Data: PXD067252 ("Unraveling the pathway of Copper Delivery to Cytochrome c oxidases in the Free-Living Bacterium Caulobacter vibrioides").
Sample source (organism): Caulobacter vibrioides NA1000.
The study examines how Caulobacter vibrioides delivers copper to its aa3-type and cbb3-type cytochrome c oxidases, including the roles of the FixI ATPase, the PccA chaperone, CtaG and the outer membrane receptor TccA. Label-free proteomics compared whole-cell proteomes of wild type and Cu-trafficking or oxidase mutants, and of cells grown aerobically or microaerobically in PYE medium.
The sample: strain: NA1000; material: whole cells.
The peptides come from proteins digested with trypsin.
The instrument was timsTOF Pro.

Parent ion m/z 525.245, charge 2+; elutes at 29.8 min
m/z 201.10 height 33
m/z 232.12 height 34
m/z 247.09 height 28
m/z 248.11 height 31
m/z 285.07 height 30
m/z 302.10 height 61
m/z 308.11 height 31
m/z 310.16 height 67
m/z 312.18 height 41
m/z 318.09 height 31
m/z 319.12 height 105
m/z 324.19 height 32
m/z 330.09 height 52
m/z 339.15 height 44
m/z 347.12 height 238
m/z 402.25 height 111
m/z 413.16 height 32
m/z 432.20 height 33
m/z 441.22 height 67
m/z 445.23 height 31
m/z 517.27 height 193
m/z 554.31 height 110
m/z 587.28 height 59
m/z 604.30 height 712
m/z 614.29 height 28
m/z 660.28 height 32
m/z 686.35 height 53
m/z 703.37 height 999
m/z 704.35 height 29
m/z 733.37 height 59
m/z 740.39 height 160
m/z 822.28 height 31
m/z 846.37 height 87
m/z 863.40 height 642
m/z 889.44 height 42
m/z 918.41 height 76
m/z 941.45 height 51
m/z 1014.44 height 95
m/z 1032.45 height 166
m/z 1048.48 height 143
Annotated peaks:
mz,ion
402.25,y3
517.27,y4
604.30,y5
703.37,y6
863.40,y7
432.20,y7^2+
347.12,b2
686.35,y6-NH3
846.37,y7-NH3
319.12,a2
Putative peptide: WC[Carbamidomethyl]VSDNLR
Confidence: confident
Alternatives: none
Molecular formula: C44H68N14O14S
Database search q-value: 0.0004
Specificity: one end was not made by the enzyme
Residues the ladder does not order: N6-R8